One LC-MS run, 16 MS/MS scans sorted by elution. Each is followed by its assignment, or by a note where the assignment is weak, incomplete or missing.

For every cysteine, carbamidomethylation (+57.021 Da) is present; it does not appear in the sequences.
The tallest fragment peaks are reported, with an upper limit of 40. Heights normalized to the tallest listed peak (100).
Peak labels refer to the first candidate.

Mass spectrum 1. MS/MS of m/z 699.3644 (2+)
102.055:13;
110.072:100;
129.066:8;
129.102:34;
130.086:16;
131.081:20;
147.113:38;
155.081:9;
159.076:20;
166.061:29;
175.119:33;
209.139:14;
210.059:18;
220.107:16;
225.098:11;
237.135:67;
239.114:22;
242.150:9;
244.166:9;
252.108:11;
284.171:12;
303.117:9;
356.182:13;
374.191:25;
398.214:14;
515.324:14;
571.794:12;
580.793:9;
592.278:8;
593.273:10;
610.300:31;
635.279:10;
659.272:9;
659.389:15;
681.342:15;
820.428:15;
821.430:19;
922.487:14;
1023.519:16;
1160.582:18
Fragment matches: -
Rank 1: unidentified
Measured neutral mass: 1396.714 Da

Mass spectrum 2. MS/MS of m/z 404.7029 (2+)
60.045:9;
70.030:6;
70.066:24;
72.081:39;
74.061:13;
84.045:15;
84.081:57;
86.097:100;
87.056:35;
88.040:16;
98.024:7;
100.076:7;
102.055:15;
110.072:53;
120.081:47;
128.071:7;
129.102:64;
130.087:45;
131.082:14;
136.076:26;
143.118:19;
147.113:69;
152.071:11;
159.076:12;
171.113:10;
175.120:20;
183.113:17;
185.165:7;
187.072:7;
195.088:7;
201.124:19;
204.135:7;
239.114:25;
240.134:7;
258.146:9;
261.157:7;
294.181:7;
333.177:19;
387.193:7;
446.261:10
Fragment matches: -
Rank 1: unidentified
Measured neutral mass: 807.391 Da

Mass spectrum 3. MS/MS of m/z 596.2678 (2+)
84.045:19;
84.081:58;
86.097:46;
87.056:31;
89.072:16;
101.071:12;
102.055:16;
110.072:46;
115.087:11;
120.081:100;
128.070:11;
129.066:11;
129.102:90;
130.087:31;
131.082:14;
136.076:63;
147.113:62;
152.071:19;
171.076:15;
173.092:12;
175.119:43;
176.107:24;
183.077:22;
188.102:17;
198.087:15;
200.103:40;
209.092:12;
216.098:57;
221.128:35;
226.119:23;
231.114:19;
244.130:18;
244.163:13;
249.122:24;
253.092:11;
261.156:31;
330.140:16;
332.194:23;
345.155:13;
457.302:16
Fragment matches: -
Rank 1: unassigned
Measured neutral mass: 1190.521 Da

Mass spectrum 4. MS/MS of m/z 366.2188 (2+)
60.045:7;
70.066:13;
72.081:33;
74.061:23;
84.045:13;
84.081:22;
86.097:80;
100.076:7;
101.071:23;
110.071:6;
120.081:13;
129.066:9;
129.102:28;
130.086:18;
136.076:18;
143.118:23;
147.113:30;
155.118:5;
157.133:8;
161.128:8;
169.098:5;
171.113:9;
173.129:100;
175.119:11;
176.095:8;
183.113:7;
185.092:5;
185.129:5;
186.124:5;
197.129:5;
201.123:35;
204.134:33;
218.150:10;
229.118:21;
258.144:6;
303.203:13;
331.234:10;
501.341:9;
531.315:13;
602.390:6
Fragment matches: 147.113: y1 +K, 204.134: y2 +G, 303.203: y3 +V, 531.315: y5 +DL, 201.123: b2 +TV, 129.102: y1-H2O, 130.086: y1-NH3, 186.124: y2-H2O, 183.113: b2-H2O, 74.061: a1, 173.129: a2, 229.118: internal DL, 72.081: Imm-V, 84.081: Imm-K-NH3, 86.097: Imm-L/I
Rank 1: TVDLVGK
Est. probability: 70%
Measured neutral mass: 730.423 Da

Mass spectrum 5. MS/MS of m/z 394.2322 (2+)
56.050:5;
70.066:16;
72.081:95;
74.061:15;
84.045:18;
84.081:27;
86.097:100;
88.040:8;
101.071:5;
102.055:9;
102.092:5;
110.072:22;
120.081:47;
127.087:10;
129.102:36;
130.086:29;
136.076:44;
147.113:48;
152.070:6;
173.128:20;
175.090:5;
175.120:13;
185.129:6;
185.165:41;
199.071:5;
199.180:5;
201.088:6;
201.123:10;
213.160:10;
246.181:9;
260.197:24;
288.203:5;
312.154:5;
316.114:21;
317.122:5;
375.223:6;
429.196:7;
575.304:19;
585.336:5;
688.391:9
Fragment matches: 147.113: y1 +K, 260.197: y2 +I, 375.223: y3 +D, 575.304: y5 +AE, 688.391: y6 +L, 213.160: b2 +VL, 129.102: y1-H2O, 130.086: y1-NH3, 185.165: a2, 185.129: internal LA, 201.088: internal AE, 316.114: internal AED, 429.196: internal LAED, 72.081: Imm-V, 84.045: Imm-E-H2O, 84.081: Imm-K-NH3, 86.097: Imm-L/I, 88.040: Imm-D, 102.055: Imm-E
Rank 1: VLAEDIK
Est. probability: 85%
Taxon: Caenorhabditis elegans | Measured neutral mass: 786.450 Da

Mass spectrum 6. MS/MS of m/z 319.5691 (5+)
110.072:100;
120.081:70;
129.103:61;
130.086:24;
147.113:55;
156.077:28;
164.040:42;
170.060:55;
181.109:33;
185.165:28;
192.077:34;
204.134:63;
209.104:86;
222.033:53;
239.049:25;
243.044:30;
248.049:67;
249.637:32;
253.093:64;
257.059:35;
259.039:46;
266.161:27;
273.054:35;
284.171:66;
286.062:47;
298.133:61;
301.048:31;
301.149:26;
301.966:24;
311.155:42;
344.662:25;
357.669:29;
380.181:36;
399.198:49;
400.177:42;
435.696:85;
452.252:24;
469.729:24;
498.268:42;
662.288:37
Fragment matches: 147.113: y1 +K, 284.171: y2 +H, 399.198: y3 +D, 498.268: y4 +V, 249.637: y4(2+), 209.104: b2 +AH, 298.133: b5(2+) +DDR, 435.696: b7(2+) +FQ, 129.103: y1-H2O, 130.086: y1-NH3, 266.161: y2-H2O, 181.109: a2, 110.072: Imm-H, 120.081: Imm-F
Rank 1: AHDDRFQIIVDHK
Est. probability: 99%
Taxon: Caenorhabditis elegans | Measured neutral mass: 1592.809 Da

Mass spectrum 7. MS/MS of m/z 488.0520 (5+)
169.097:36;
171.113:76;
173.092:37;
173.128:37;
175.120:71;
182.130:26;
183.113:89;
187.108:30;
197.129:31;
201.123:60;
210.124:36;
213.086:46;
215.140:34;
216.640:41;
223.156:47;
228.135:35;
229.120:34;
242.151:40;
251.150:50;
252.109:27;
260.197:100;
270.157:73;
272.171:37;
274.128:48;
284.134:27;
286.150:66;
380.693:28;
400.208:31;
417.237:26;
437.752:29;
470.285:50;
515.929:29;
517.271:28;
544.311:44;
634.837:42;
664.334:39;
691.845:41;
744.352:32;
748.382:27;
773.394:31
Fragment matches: 260.197: y2 +LK, 437.752: y7(2+), 634.837: y10(2+) +HQE, 691.845: y11(2+) +N, 773.394: y12(2+) +Y, 515.929: y12(3+), 228.135: b2 +QV, 210.124: b2-H2O, 380.693: b7-H2O(2+)
Rank 1: QVIHNGEIYNHQELRDTELK
Est. probability: 90%
Taxon: Caenorhabditis elegans | Measured neutral mass: 2435.224 Da

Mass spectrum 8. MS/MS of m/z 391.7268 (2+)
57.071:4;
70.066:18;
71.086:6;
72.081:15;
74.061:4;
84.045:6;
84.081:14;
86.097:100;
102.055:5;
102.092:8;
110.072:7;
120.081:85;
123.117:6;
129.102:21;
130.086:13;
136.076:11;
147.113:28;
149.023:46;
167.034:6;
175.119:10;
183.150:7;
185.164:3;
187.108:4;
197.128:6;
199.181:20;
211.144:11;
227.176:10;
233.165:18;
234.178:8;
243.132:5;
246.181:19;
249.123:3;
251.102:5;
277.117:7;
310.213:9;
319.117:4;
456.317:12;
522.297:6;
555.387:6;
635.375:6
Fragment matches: -
Rank 1: unidentified
Measured neutral mass: 781.439 Da

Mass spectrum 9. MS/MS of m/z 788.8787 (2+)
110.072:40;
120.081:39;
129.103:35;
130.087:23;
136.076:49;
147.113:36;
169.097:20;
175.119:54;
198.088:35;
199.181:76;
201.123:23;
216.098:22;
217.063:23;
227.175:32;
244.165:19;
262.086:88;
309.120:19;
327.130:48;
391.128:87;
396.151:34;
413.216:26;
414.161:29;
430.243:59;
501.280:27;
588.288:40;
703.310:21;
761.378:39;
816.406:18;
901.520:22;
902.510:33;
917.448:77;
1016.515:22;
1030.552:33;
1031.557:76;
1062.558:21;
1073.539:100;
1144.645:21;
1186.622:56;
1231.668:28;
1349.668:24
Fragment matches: 175.119: y1 +R, 588.288: y4 +EFH, 703.310: y5 +D, 816.406: y6 +I, 917.448: y7 +T, 1016.515: y8 +V, 1073.539: y9 +G, 1186.622: y10 +L, 262.086: b2 +M[+15.9949]N, 391.128: b3 +E, 198.088: b2-CH4SO, 327.130: b3-CH4SO, 201.123: internal VT, 110.072: Imm-H, 120.081: Imm-F
Rank 1: M[+15.9949]NELGVTIDEFHR
Est. probability: 99%
Taxon: Caenorhabditis elegans | Measured neutral mass: 1575.743 Da

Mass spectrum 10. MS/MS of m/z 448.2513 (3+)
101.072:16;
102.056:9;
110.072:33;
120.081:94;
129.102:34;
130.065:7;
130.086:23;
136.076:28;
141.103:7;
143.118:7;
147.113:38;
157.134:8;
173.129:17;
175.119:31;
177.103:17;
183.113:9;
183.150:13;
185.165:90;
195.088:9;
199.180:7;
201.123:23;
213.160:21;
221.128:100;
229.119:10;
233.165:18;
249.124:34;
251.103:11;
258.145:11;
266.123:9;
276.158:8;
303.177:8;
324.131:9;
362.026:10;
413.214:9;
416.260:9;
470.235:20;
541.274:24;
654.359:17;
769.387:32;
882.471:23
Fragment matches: -
Rank 1: unidentified
Measured neutral mass: 1341.732 Da

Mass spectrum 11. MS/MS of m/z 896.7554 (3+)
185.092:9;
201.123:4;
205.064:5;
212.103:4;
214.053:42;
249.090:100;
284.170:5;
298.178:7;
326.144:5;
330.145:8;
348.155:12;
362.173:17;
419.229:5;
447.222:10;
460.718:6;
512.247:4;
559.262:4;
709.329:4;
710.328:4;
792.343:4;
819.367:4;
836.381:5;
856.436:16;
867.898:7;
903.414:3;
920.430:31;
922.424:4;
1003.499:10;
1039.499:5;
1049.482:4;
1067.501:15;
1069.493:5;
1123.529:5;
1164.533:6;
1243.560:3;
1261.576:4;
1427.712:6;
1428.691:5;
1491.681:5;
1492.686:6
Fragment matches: 284.170: y2 +HK, 559.262: y4 +M[+15.9949]Q, 920.430: y7 +PTY, 460.718: y7(2+), 1067.501: y8 +F, 1491.681: y12, 249.090: b2 +TM[+15.9949], 362.173: b3 +I, 709.329: b6 +PSY, 856.436: y7-CH4SO, 903.414: y7-NH3, 1003.499: y8-CH4SO, 1049.482: y8-H2O, 1427.712: y12-CH4SO, 185.092: b2-CH4SO, 298.178: b3-CH4SO, 201.123: internal VT, 212.103: internal PN, 326.144: internal PNN, 330.145: internal PSY-H2O, 348.155: internal PSY, 447.222: internal PSYV, 1492.686: y12+i
Rank 1: TM[+15.9949]IPSYVTSNSPNNVFPTYM[+15.9949]QHK
Est. probability: 90%
Taxon: Caenorhabditis elegans | Measured neutral mass: 2687.244 Da

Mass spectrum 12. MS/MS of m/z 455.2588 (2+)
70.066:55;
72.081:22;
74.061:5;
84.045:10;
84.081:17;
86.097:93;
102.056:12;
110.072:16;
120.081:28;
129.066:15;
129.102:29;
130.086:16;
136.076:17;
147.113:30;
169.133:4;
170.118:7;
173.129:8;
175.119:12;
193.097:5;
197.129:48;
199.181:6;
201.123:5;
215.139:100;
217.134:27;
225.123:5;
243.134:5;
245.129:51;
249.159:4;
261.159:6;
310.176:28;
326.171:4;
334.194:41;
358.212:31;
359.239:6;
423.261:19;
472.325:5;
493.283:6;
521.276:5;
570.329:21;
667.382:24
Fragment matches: 147.113: y1 +K, 310.176: y2 +Y, 423.261: y3 +L, 570.329: y4 +F, 667.382: y5 +P, 334.194: y5(2+), 243.134: b2 +EI, 129.102: y1-H2O, 130.086: y1-NH3, 225.123: b2-H2O, 102.056: a1, 215.139: a2, 217.134: internal PF-CO, 245.129: internal PF, 261.159: internal FL, 358.212: internal IPF, 521.276: internal PFLY, 70.066: Imm-P, 84.045: Imm-E-H2O, 84.081: Imm-K-NH3, 86.097: Imm-L/I, 120.081: Imm-F, 136.076: Imm-Y
Rank 1: EIPFLYK
Est. probability: 85%
Taxon: Caenorhabditis elegans | Measured neutral mass: 908.503 Da

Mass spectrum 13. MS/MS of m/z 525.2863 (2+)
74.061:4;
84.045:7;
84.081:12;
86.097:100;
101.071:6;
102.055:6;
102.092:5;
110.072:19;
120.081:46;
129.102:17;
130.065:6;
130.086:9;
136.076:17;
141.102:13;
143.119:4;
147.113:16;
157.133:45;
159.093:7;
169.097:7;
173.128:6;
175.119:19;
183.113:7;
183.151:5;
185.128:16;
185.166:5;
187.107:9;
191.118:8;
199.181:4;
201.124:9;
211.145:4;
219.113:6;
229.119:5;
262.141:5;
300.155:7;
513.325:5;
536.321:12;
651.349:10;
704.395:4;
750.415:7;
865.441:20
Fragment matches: 147.113: y1 +K, 750.415: y6, 865.441: y7 +D, 185.128: b2 +LA, 300.155: b3 +D, 129.102: y1-H2O, 130.086: y1-NH3, 157.133: a2, 84.081: Imm-K-NH3, 86.097: Imm-L/I, 136.076: Imm-Y
Rank 1: LADYNVNIK
Est. probability: 45%
Measured neutral mass: 1048.558 Da

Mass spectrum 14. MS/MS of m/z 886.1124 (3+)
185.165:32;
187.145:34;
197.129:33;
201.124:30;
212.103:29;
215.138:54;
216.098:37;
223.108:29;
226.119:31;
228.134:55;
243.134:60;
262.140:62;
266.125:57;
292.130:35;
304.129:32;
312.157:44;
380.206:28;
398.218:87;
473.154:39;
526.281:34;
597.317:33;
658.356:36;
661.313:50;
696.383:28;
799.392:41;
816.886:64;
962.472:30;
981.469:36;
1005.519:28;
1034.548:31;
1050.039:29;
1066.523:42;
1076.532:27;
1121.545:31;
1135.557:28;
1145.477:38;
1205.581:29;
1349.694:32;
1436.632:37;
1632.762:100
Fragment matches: 262.140: y2 +DK, 661.313: y10(2+), 1436.632: y11 +D, 1632.762: y13 +PV, 816.886: y13(2+), 799.392: y20(3+), 398.218: b3 +FLH, 526.281: b4 +Q, 597.317: b5 +A, 696.383: b6 +V, 1121.545: y19-NH3(2+), 380.206: b3-H2O, 312.157: internal PVD
Rank 1: FLHQAVLNTPVDTEIRMNWEDK
Est. probability: 90%
Taxon: Caenorhabditis elegans | Measured neutral mass: 2655.315 Da

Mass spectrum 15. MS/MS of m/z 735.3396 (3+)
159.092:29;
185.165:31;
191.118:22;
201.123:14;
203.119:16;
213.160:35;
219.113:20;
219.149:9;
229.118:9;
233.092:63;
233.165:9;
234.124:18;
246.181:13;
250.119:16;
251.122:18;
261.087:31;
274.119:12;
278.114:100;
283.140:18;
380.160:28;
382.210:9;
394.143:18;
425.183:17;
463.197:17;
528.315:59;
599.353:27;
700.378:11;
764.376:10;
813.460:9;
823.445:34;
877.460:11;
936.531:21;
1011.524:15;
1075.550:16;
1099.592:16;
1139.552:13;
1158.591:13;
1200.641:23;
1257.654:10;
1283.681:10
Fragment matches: 246.181: y2 +VK, 528.315: y5 +PNA, 599.353: y6 +A, 823.445: y8 +SH, 936.531: y9 +L, 1099.592: y10 +Y, 1200.641: y11 +T, 278.114: b2 +YN, 425.183: b3 +F, 1283.681: y12-CH4SO, 261.087: b2-NH3, 250.119: a2, 201.123: internal LS, 283.140: internal APN, 382.210: internal PNAV, 394.143: internal FMD, 159.092: Imm-W
Rank 1: YNFMDWM[+15.9949]TYLSHAPNAVK
Est. probability: 55%
Close rivals: YNFM[+15.9949]DWMTYLSHAPNAVK (45%)
Taxon: Caenorhabditis elegans | Measured neutral mass: 2202.997 Da

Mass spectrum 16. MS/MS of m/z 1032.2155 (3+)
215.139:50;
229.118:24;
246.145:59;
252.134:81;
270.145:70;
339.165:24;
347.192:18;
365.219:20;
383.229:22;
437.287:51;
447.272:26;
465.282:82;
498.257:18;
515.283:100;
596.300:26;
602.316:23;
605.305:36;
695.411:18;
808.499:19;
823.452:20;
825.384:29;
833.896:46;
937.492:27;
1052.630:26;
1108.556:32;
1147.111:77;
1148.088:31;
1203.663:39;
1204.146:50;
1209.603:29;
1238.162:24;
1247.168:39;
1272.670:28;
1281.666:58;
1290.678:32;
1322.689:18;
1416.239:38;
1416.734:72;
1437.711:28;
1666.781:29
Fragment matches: -
Rank 1: no reliable match
Measured neutral mass: 3093.625 Da

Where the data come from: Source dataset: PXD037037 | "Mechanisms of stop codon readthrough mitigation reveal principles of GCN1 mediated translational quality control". The study's record names Caenorhabditis elegans and Homo sapiens. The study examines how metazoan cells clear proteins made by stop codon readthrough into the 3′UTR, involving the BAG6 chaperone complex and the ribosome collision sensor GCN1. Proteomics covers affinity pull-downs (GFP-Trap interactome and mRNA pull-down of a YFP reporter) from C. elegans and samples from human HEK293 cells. Enzyme used for proteolysis: trypsin. Fragmentation by HCD; spectra measured on Q Exactive HF.